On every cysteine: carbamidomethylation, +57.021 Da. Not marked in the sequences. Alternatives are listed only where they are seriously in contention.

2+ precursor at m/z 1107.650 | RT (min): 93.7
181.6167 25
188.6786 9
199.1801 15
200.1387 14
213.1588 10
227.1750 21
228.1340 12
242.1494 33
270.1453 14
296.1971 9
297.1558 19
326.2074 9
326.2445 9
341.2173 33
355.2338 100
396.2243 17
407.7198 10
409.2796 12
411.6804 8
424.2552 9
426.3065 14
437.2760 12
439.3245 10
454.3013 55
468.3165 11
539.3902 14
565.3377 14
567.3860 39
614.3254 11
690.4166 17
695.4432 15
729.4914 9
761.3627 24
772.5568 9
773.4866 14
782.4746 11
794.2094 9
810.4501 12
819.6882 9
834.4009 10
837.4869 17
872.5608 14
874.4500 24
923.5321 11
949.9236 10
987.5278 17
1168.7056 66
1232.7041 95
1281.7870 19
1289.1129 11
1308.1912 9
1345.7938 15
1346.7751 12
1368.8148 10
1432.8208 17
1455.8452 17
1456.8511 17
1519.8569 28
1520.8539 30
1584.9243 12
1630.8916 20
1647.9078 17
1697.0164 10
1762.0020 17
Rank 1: LLQVLQSSLPAQVFAM[+15.9949]LIVK - very high
Chemical formula: C103H176N24O27S; Calculated mass: 2213.2857 Da; Bonds covered: 10 of 19; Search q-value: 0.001; Observed mass: 2213.285 Da
Fragment assignments:
- y6+, 690.4166
- y7+, 837.4869
- y11+, 1232.7041
- y12+, 1345.7938
- y13+, 1432.8208
- y14+, 1519.8569
- y15+, 1647.9078
- b2+, 227.1750
- b3+, 355.2338
- b4+, 454.3013
- b5+, 567.3860
- b6+, 695.4432
- b7+, 782.4746
- y7-CH4SO+, 773.4866
- y8-CH4SO+, 872.5608
- y11-CH4SO+, 1168.7056
- y12-CH4SO+, 1281.7870
- y13-CH4SO+, 1368.8148
- y14-CH4SO+, 1455.8452
- y15-NH3+, 1630.8916
- b4-NH3+, 437.2760
- a2+, 199.1801
- a4+, 426.3065
- a5+, 539.3902
- QV-CO internal, 200.1387
- VL internal, 213.1588
- QV internal, 228.1340
- LQ internal, 242.1494
- PAQ internal, 297.1558
- LIV internal, 326.2445
- LQV internal, 341.2173
- PAQV internal, 396.2243
- PAQVFA internal, 614.3254
- y14-CH4SO+ isotope, 1456.8511
- y14+ isotope, 1520.8539

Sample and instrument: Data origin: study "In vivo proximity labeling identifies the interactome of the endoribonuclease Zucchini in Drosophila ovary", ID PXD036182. The specimen is from Drosophila melanogaster. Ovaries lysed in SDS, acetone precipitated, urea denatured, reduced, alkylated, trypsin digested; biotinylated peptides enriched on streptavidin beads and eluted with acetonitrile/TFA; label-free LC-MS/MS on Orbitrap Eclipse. Sample conditions: material: ovary; genotype: transgenic Zucchini-TurboID; treatment: bait: Zucchini-TurboID; extract: streptavidin-enriched biotinylated peptides. Digestion of the proteins employed trypsin. Mass spectrometer: Orbitrap Eclipse. Fragmentation method: HCD.